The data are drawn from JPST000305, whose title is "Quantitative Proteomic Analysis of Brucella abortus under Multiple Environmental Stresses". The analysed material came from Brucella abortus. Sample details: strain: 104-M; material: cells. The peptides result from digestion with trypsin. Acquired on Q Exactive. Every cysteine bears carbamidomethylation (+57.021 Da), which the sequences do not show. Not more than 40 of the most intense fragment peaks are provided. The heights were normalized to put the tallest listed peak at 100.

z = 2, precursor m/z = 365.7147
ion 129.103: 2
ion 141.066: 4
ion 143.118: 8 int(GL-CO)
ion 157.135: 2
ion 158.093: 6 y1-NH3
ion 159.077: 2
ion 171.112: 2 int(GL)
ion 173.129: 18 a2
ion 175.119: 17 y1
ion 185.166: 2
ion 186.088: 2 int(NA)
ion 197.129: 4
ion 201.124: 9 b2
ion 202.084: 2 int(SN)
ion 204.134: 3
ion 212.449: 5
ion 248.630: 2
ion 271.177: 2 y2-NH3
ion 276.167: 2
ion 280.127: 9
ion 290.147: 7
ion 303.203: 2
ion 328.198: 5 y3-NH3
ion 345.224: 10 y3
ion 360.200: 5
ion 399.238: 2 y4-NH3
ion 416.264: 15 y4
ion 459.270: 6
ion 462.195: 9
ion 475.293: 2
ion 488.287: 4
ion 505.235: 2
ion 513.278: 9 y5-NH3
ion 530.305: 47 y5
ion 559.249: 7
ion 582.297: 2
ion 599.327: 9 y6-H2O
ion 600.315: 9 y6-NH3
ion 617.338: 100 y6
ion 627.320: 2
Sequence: ISNAGLR
Match probability: 99%
Could also be: n/a
Calculated monoisotopic mass: 729.4133 Da
Precursor mass error: +2.1 ppm
Protein match: Inosine-5'-monophosphate dehydrogenase (guaB, Q577G1)
Protein positions: 471-477
Protein's organism: Brucella abortus
Observed mass: 729.415 Da
Residues whose order the peaks leave open: G5-L6